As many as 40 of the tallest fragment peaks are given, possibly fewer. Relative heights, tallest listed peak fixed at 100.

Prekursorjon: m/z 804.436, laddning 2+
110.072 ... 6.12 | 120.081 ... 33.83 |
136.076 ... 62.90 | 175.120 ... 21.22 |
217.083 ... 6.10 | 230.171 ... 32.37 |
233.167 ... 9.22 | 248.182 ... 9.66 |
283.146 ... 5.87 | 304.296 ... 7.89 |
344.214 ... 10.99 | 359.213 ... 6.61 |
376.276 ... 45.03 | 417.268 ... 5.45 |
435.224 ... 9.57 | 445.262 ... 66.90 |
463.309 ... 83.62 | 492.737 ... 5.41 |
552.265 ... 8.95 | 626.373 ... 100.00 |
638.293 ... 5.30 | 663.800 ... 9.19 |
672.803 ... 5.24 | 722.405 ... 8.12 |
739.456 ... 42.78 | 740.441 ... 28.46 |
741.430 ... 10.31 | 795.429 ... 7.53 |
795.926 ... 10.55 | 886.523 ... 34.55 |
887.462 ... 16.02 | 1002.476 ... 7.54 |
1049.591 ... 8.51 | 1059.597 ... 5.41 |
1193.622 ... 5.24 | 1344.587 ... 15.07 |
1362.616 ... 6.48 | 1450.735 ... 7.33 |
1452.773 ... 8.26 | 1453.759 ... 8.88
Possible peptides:
  [+229.1629]-EFNNLLVTGTDR (confidence 90%)
PTMs: a TMT 6/10/11-plex tag on the N-terminus | Backbone bonds with an ion: 3 of 11 | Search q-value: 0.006
Identified fragments:
immonium F	120.081
y1	175.120
tag ion	230.171
b1	359.213
precursor-H2O²⁺	795.429
precursor-NH3²⁺	795.926
b7	1059.597
Likely interfering peptide: [+229.1629]-NTPPTM[+15.9949]DTDGSYFLYSK[+229.1629] [z=3] - y1 376.276, b2 445.262, y2 463.309, y3 626.373, y4 739.456, y5 886.523, b7 1002.476, y6 1049.591

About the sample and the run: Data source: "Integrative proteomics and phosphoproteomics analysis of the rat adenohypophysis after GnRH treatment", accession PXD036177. Sample species: Rattus norvegicus. The sample: material: adenohypophysis; multiplexed conditions: negative control and GnRH (gonadorelin) treated. Cleaved with trypsin. MS instrument: Q Exactive HF | fragmentation: HCD.